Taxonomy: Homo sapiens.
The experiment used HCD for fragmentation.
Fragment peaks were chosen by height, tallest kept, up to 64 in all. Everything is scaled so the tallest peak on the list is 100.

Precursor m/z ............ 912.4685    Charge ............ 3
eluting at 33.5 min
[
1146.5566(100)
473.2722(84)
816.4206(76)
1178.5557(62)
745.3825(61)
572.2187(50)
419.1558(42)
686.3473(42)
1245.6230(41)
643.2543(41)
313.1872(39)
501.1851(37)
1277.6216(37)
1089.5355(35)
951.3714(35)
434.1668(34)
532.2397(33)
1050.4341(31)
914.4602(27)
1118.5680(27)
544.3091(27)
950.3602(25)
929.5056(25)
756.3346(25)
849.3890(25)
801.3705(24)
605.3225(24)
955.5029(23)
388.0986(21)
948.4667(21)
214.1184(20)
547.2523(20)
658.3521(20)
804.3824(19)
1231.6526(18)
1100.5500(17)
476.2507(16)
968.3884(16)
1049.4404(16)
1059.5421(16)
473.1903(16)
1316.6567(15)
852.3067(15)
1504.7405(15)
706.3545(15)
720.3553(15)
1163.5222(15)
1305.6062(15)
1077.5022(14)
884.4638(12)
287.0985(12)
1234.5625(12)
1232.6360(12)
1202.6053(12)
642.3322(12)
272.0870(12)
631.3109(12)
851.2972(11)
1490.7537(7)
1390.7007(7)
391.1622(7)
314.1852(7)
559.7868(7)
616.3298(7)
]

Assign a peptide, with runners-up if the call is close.
ANKPISC(cam)LAYLSTAVGC(cam)LASNAPSAAK
Certainty: 99%

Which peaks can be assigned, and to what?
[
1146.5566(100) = y12
473.2722(84) = y5
816.4206(76) = y9
1178.5557(62) = ?
745.3825(61) = y8
572.2187(50) = ?
419.1558(42) = ?
686.3473(42) = ?
1245.6230(41) = y13
643.2543(41) = ?
313.1872(39) = ?
501.1851(37) = ?
1277.6216(37) = ?
1089.5355(35) = y11
951.3714(35) = ?
434.1668(34) = ?
532.2397(33) = ?
1050.4341(31) = ?
914.4602(27) = ?
1118.5680(27) = b10
544.3091(27) = y6
950.3602(25) = ?
929.5056(25) = y10
756.3346(25) = ?
849.3890(25) = ?
801.3705(24) = ?
605.3225(24) = ?
955.5029(23) = b9
388.0986(21) = ?
948.4667(21) = ?
214.1184(20) = ?
547.2523(20) = ?
658.3521(20) = y7
804.3824(19) = ?
1231.6526(18) = b11
1100.5500(17) = b10-H2O
476.2507(16) = ?
968.3884(16) = ?
1049.4404(16) = ?
1059.5421(16) = ?
473.1903(16) = ?
1316.6567(15) = y14
852.3067(15) = ?
1504.7405(15) = y16
706.3545(15) = ?
720.3553(15) = ?
1163.5222(15) = ?
1305.6062(15) = ?
1077.5022(14) = ?
884.4638(12) = b8
287.0985(12) = ?
1234.5625(12) = ?
1232.6360(12) = ?
1202.6053(12) = y24-H2O^2
642.3322(12) = int. PISC(cam)LA
272.0870(12) = ?
631.3109(12) = ?
851.2972(11) = ?
1490.7537(7) = ?
1390.7007(7) = ?
391.1622(7) = ?
314.1852(7) = b3
559.7868(7) = b10^2
616.3298(7) = b11^2
]

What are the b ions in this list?
b3, b8, b9, b10 and b11.

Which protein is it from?
Probable E3 ubiquitin-protein ligase HERC1 (HERC1, Q15751), residues 3256 to 3282.